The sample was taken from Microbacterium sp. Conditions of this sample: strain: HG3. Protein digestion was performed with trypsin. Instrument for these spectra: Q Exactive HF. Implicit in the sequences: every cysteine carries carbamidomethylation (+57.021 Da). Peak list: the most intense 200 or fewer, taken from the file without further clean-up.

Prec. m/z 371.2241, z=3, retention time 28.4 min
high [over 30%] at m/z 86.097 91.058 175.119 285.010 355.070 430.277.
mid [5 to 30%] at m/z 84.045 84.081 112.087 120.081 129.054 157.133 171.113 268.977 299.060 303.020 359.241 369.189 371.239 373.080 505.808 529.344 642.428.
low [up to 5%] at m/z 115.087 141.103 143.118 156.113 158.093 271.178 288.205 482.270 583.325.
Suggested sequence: TPDRLVAAIR (very strong, 99%)
PTMs: none
Theoretical neutral mass: 1110.6509 Da
Cleavages seen: 7 of 9
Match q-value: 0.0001
Neutral mass: 1110.650 Da
Annotation: 86.10 imm. L/I, 112.09 imm. R-NH3, 158.09 y1-NH3, 171.11 a2, 175.12 y1, 271.18 y2-NH3, 288.21 y2, 359.24 y3, 369.19 PDR internal, 430.28 y4, 482.27 PDRL internal, 505.81 y9++, 529.34 y5, 583.33 b5, 642.43 y6